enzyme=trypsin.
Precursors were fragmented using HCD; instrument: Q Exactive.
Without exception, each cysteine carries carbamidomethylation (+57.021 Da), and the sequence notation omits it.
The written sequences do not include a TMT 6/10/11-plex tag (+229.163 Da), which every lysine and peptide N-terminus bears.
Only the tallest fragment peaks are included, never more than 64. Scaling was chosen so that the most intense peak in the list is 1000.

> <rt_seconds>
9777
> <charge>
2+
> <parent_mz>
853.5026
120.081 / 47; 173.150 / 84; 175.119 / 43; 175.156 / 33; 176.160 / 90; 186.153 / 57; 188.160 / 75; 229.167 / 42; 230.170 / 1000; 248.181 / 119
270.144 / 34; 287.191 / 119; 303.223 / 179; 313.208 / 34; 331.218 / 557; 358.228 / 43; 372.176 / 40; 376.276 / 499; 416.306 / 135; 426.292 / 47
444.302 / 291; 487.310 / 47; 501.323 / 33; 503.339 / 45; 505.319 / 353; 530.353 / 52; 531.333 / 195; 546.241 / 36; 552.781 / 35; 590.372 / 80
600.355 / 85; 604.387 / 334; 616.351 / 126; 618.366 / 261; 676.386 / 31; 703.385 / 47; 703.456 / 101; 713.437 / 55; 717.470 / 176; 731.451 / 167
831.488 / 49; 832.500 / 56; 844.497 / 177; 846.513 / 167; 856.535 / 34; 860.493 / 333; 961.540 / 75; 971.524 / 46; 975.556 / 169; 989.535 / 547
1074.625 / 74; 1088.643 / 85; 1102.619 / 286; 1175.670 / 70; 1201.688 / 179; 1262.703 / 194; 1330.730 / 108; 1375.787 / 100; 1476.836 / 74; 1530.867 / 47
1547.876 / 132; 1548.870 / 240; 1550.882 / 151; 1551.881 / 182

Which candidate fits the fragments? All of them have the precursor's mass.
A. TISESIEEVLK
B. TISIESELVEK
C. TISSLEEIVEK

TISSLEEIVEK, option C. Matched b and y ions by option: 12 for A, 16 for B and 20 for C.

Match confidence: 99%
Matched peaks:
230.170	intact tag
331.218	b1
989.535	b7
376.276	y1
505.319	y2
604.387	y3
860.493	b6
444.302	b2
1102.619	b8
618.366	b4
531.333	b3
1262.703	y9
303.223	a1
1201.688	b9
844.497	precursor-H2O(2+)
717.470	y4
975.556	y6
846.513	y5
731.451	b5
416.306	a2
1330.730	b10
703.456	a5
1375.787	y10
1088.643	y7
600.355	b4-H2O
590.372	a4
961.540	a7
1074.625	a8
1175.670	y8
832.500	a6
713.437	b5-H2O
426.292	b2-H2O
487.310	y2-H2O
971.524	b7-H2O
503.339	a3
372.176	int LEE